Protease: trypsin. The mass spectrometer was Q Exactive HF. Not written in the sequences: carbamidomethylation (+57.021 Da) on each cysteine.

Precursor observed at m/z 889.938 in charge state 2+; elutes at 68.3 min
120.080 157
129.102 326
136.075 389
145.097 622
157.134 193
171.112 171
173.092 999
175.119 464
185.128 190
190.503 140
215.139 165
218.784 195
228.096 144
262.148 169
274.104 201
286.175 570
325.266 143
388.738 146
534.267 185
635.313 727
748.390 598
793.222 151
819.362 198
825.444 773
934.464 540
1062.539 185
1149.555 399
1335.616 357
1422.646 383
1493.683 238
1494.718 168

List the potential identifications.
{"TALASGESQWITSNASR": "very high, 99%"}

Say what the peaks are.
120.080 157 unassigned
129.102 326 unassigned
136.075 389 unassigned
145.097 622 a_2
157.134 193 internal AL-CO
171.112 171 unassigned
173.092 999 b_2
175.119 464 y_1
185.128 190 internal AL
190.503 140 unassigned
215.139 165 internal IT
218.784 195 unassigned
228.096 144 unassigned
262.148 169 y_2
274.104 201 unassigned
286.175 570 b_3
325.266 143 unassigned
388.738 146 unassigned
534.267 185 y_5
635.313 727 y_6
748.390 598 y_7
793.222 151 unassigned
819.362 198 unassigned
825.444 773 unassigned
934.464 540 y_8
1062.539 185 y_9
1149.555 399 y_10
1335.616 357 y_12
1422.646 383 y_13
1493.683 238 y_14
1494.718 168 unassigned

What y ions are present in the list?
y1, y2, y5, y6, y7, y8, y9, y10, y12, y13 and y14.

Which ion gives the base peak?
The peak at m/z 173.092 is the ion b_2, which here means the first 2 residues (TA), charge 1+.